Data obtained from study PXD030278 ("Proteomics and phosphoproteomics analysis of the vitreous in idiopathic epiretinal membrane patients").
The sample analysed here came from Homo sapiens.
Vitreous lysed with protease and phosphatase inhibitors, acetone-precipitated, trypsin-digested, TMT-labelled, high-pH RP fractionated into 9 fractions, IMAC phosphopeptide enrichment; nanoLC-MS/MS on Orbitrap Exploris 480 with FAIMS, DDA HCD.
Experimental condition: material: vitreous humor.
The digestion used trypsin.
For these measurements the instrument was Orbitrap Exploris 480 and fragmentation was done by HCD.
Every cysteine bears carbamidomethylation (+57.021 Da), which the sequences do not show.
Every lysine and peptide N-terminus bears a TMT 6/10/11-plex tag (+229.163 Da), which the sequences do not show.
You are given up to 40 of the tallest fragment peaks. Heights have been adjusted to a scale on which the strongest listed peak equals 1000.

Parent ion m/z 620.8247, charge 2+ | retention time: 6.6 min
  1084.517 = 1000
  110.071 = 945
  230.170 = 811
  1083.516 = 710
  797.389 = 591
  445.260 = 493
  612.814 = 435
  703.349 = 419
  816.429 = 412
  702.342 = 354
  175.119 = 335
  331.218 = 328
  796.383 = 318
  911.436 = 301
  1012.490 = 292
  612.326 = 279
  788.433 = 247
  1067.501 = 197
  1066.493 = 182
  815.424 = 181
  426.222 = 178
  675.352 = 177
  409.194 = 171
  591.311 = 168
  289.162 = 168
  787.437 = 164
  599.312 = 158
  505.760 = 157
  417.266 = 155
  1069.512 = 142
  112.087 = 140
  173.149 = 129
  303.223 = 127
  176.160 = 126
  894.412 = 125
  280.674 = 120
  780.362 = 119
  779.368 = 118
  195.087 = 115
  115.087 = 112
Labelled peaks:
y1: 175.119
y3: 289.162
y4: 426.222
y7: 796.383
b1: 331.218
b2: 445.260
b4: 702.342
b5: 815.424
y4-NH3: 409.194
y7-NH3: 779.368
a1: 303.223
a2: 417.266
a5: 787.437
immonium H: 110.071
immonium R-NH3: 112.087
intact tag: 230.170
First choice: TNPCLHGGR
ID confidence: 0.99
Next best: n/a
Mods: only the fixed ones
Formula: C48[13C]4H86N17[15N]O15S
Calculated monoisotopic mass: 1239.6345 Da
Precursor error: +0.3 ppm
Intensity explained: 43%
Backbone bonds with an ion: 6 of 8
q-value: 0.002
Species: Homo sapiens
Order not fixed by the main ion series: P3-C4